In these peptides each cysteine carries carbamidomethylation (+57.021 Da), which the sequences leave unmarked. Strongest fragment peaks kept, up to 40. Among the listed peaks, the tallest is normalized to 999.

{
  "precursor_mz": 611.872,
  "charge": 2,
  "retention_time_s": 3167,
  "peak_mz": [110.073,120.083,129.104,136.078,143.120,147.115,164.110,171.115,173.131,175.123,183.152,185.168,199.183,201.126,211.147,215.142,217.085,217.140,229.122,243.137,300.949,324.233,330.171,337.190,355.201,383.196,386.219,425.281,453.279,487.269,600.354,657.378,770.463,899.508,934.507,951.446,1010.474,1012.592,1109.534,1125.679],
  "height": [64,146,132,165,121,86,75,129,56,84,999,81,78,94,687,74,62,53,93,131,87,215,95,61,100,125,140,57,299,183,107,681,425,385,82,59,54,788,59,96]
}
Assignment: PILELGITPNR
Certainty: firm, 99%
Also possible: none close
Modifications: none
Chemical formula: C55H95N15O16
Intensity explained: 75%
Bond coverage: 9 of 10
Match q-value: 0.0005
Cleavage: one end was not made by the enzyme
Fragment annotation:
ion	m/z
y1	175.123
y3	386.219
y4	487.269
y5	600.354
y6	657.378
y7	770.463
y8	899.508
y9	1012.592
y10	1125.679
b2	211.147
b3	324.233
b4	453.279
a2	183.152
a4	425.281
int(LG-CO)	143.120
int(LG)	171.115
int(IT)	215.142
int(LE)	243.137

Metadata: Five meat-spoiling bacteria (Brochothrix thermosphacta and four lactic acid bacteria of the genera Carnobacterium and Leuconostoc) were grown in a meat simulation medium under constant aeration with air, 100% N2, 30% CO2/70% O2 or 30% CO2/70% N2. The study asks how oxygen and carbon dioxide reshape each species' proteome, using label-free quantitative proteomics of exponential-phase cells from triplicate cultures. Conditions of this sample: material: bacterial cells; medium: meat simulation medium; time: exponential growth phase. Protease used: trypsin. For these measurements the instrument was Q Exactive HF-X and fragmentation was done by HCD.